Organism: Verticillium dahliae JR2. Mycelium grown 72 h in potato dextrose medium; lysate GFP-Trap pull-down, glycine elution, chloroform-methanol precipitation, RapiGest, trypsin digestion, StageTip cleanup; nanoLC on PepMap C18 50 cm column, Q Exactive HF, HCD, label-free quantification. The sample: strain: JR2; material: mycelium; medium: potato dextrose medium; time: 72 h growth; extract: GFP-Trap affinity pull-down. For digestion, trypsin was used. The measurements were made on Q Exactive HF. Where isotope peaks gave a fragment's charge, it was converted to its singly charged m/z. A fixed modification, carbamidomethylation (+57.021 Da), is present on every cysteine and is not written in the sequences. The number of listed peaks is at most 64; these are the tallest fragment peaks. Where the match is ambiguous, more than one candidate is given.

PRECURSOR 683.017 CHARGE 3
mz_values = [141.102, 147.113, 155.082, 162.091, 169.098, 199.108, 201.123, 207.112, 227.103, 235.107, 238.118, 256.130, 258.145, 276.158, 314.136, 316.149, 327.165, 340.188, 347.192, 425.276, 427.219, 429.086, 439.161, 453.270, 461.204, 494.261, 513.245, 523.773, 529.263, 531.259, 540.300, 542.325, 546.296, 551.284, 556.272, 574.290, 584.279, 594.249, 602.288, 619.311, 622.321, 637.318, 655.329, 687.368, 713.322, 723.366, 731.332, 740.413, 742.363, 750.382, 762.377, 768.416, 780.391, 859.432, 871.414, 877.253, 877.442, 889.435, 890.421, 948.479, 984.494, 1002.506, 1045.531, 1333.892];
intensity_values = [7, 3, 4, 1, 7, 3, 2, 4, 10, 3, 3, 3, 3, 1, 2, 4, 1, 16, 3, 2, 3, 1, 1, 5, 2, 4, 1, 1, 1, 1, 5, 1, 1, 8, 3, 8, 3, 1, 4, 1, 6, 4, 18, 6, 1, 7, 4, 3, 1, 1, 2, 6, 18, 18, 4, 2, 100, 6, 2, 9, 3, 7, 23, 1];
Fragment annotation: y1 147.11, y2 276.16, y3 347.19, y4 494.26, y5 551.28, y6 622.32, y7 723.37, y8 780.39, y9 877.44, y10 948.48, y11 1045.53, y13^2 637.32, b2 235.11, b4 461.20, b5 574.29, b6 687.37, b8 889.44, b9 1002.51, y2-H2O 258.15, y8-H2O 762.38, y9-H2O 859.43, b5-H2O 556.27, b8-H2O 871.41, b9-H2O 984.49, a2 207.11, a5 546.30, int(PA-CO) 141.10, int(PG) 155.08, int(PA) 169.10, int(PE-CO) 199.11, int(LS) 201.12, int(PE) 227.10, int(PGT-H2O) 238.12, int(PGT) 256.13, int(SPE) 314.14, int(LSD) 316.15, int(APGT) 327.17, int(PEL) 340.19, int(SPEL) 427.22, int(PELL) 453.27, int(PGTAGF) 531.26, int(PELLS) 540.30, int(PELLSD) 655.33
ID: FSPELLSDLPAPGTAGFAEK
Match probability: 0.99
Monoisotopic mass: 2046.0310 Da
Cleavages seen: 17 of 19